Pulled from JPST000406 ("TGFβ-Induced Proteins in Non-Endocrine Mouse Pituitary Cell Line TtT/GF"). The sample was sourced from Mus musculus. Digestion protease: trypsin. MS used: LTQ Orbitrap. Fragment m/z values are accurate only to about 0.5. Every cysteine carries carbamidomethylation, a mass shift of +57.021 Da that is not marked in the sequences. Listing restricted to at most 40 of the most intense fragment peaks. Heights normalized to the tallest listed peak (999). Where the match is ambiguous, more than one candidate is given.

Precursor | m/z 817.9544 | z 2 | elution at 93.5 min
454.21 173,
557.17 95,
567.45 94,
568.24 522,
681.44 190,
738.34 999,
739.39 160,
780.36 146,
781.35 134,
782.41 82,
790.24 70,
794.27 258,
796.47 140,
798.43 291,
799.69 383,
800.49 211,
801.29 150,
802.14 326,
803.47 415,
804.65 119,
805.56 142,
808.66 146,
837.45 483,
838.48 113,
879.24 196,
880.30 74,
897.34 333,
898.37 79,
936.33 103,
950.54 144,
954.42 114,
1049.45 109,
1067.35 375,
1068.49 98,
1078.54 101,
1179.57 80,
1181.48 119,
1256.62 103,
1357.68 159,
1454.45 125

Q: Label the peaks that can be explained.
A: [(454.21, "y3"), (568.24, "y4"), (681.44, "y5"), (738.34, "y6"), (837.45, "y7"), (950.54, "y8"), (1078.54, "y9"), (557.17, "b6"), (798.43, "b8"), (897.34, "b9"), (954.42, "b10"), (1181.48, "b12"), (780.36, "b8-H2O"), (1049.45, "b11-H2O"), (739.39, "y6 iso1"), (838.48, "y7 iso1"), (898.37, "b9 iso1")]

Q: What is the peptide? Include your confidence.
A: SVLDAAQIVGLNCLR[Label:13C(6)]
Estimated confidence: very strong, 99%
Other contenders: none found

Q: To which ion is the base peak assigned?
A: The signal at m/z 738.34 corresponds to y6, namely the last 6 residues (GLNCLR), charge 1+.

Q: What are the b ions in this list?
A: b6, b8, b9, b10 and b12.